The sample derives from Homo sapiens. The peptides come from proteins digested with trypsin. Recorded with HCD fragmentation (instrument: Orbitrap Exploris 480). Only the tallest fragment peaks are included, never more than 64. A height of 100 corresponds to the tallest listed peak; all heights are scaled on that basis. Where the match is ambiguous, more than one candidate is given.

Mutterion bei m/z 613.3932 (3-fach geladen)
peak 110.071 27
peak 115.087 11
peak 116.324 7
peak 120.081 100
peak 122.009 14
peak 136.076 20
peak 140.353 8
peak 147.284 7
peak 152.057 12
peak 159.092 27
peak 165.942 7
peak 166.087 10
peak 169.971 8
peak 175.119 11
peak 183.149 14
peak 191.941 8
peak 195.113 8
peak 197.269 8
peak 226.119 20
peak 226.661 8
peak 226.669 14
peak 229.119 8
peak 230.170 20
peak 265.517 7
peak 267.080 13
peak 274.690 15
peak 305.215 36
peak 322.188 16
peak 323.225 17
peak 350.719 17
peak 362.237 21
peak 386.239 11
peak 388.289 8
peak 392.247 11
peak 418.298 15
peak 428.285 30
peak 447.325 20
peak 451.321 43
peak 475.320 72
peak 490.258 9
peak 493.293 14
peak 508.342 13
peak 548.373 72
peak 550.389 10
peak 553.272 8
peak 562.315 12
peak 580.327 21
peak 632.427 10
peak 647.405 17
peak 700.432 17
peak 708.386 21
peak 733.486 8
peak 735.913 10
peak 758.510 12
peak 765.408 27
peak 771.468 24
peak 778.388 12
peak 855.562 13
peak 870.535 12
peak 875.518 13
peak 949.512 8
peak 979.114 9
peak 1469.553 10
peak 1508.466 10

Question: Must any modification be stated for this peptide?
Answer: Yep: a TMTpro tag on the N-terminus and a TMTpro tag on K12.

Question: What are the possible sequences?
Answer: [+304.2071]-GIPQAVLPPLPK[+304.2071], 0.99

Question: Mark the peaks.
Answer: y(2) = 548.373; b(2) = 475.320; y(1) = 451.321; whole tag = 305.215; y(5)^2+ = 428.285; b(5) = 771.468; b(1) = 362.237; a(2) = 447.325; b(4) = 700.432; y(2)^2+ = 274.690; y(5) = 855.562; y(4) = 758.510; b(6) = 870.535